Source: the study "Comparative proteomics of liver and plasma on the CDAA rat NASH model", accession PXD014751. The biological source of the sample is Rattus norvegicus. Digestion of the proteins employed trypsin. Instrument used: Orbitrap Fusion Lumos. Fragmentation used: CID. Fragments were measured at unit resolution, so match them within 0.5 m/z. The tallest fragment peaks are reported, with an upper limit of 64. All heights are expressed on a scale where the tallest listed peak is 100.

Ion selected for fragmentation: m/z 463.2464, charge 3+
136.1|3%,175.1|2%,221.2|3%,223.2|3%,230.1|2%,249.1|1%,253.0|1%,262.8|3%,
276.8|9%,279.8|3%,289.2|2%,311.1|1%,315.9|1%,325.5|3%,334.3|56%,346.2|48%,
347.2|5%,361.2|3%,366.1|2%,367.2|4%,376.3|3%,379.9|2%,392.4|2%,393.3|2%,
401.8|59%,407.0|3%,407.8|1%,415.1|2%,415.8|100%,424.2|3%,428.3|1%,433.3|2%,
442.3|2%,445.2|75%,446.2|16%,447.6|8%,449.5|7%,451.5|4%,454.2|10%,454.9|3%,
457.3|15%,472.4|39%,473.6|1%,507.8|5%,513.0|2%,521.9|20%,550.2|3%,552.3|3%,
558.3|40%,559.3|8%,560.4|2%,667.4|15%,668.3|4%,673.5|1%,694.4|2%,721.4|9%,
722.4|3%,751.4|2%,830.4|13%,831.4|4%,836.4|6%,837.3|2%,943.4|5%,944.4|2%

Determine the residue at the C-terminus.
Arginine (R)

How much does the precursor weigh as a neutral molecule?
It comes to 1386.717 Da, via (m/z − 1.00728) × 3.

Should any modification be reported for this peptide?
Yes. Mods: a TMT 6/10/11-plex tag on the N-terminus.

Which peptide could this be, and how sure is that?
(+229.16)-HGQDYLVGNR
Certainty: 99%

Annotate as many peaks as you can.
136.1 Imm-Y, 175.1 y1, 276.8 b3²⁺, 279.8 y5²⁺, 289.2 y2, 334.3 b4²⁺, 346.2 y3, 361.2 y6²⁺, 367.2 b1, 415.8 b5²⁺, 424.2 b2, 445.2 y4, 446.2 y4 M+1, 457.3 prec-H2O³⁺, 472.4 b6²⁺, 521.9 b7²⁺, 550.2 b8²⁺, 552.3 b3, 558.3 y5, 559.3 y5 M+1, 667.4 b4, 668.3 b4 M+1, 721.4 y6, 722.4 y6 M+1, 830.4 b5, 831.4 b5 M+1, 836.4 y7, 837.3 y7 M+1, 943.4 b6, 944.4 b6 M+1

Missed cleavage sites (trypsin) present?
No.